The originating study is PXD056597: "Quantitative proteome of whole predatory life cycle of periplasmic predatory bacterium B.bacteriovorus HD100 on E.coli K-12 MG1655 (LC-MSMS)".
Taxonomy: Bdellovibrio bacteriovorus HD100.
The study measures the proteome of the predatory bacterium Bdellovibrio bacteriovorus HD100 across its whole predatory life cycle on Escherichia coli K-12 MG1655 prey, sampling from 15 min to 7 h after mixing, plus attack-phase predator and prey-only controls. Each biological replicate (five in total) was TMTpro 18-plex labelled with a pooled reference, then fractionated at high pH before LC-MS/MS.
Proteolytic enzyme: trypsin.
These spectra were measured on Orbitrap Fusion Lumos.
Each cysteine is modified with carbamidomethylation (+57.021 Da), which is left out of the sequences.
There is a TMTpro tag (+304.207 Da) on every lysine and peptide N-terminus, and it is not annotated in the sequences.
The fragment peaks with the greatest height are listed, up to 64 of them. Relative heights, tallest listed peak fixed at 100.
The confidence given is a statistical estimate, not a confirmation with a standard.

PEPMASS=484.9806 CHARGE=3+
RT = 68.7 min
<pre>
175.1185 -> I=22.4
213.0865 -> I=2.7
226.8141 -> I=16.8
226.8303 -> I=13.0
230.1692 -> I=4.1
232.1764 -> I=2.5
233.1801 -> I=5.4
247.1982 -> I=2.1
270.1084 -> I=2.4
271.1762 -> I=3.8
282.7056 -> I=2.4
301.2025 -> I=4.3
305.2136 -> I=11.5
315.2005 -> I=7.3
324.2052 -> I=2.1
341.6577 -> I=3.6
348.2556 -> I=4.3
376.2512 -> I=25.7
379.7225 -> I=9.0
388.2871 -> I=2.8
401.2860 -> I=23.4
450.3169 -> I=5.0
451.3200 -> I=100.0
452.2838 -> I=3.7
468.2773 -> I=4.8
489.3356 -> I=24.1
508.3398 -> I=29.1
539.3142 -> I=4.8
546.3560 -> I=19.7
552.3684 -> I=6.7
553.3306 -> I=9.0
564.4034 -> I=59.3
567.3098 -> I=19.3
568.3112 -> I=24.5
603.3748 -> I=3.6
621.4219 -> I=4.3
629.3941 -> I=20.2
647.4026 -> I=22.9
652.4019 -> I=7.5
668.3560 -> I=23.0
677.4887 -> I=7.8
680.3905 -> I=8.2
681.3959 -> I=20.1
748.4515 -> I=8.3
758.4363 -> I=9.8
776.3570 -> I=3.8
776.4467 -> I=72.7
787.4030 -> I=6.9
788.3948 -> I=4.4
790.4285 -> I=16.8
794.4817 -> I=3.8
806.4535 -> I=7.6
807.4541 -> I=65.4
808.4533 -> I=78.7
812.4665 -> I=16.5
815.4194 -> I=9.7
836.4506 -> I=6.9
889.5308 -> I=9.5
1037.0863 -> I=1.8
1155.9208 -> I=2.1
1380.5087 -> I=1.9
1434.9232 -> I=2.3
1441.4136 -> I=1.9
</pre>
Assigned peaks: 451.32 y1 | 564.40 y2 | 282.71 y2²⁺ | 677.49 y3 | 376.25 b1 | 489.34 b2 | 546.36 b3 | 647.40 b4 | 776.45 b5 | 889.53 b6 | 629.39 b4-H2O | 758.44 b5-H2O | 348.26 a1 | 748.45 a5 | 305.21 whole tag
Peptide matches: {"AIGTEILK": 0.99}
Molecular formula: C54[13C]14H119N11[15N]4O18
Share of listed intensity explained: 43%
Bond coverage: 7 of 7
Protein: Uncharacterized protein (Bd2680, Q6MJT8)
Position in protein: 822-829
Residues the ladder does not order: none